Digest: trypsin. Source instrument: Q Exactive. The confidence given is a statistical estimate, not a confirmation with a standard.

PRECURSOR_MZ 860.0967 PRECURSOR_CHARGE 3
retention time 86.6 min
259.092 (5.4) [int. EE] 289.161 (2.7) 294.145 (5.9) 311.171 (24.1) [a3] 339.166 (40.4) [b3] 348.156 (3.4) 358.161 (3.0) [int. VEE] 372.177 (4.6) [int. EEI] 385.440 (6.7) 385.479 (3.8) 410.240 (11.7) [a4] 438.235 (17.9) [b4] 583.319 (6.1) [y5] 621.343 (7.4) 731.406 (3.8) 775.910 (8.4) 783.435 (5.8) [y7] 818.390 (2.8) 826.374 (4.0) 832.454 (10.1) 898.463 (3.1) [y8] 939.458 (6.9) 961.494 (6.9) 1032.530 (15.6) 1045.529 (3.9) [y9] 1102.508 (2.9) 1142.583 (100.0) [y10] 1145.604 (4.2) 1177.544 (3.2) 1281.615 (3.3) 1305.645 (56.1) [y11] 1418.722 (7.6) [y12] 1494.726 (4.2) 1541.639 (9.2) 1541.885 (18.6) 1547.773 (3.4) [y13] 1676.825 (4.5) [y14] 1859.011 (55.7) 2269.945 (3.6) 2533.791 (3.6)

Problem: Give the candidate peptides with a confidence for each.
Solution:
- [-17.0265]-QNIVYTTVEEIYPFDSLHELGK - almost certain

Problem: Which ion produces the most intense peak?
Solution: At m/z 1142.583: y10, corresponding to the last 10 residues (PFDSLHELGK), charge 1+.

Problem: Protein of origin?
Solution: Cytidine deaminase (cdd, A0A0B7GU27, Treponema phagedenis), residues 115 to 136.